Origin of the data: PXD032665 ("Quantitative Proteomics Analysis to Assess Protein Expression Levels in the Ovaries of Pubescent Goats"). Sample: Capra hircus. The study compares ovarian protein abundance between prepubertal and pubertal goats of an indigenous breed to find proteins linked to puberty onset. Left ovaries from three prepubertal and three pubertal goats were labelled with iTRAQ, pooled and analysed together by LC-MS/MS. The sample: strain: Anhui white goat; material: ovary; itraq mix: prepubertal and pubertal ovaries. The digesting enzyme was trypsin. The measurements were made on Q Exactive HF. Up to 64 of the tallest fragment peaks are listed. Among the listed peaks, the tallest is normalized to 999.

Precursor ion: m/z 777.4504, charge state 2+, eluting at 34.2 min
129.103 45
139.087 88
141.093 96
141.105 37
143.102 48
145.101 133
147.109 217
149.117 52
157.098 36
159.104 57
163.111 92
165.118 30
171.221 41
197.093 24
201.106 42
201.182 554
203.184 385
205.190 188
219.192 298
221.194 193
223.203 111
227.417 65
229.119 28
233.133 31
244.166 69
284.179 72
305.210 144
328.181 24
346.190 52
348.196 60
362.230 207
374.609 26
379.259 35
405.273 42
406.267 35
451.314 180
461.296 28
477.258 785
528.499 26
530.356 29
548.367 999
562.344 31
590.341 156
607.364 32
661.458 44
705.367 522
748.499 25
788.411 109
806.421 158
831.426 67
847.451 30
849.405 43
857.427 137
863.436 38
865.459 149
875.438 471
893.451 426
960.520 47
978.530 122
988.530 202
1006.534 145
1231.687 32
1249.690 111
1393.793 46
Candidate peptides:
* (+304.21)-GDLDTSIPK(+304.21): confident, 99%
Modifications: an iTRAQ 8-plex tag on the N-terminus and an iTRAQ 8-plex tag on K9; Molecular formula: C54[13C]14H116N16[15N]2O22; Calculated mass: 1552.8922 Da; Bonds covered: 8 of 8; Observed mass: 1552.886 Da
Assignments: y2 = 548.37 | b2 = 477.26 | b4 = 705.37 | b6-H2O = 875.44 | b6 = 893.45 | b1 = 362.23 | b7-H2O = 988.53 | y1 = 451.31 | b5 = 806.42 | b3 = 590.34 | b7 = 1006.53 | whole tag = 305.21 | a7 = 978.53 | b5-H2O = 788.41 | y3 = 661.46 | a3 = 562.34 | y2-H2O = 530.36 | internal DL = 229.12 | y4 = 748.50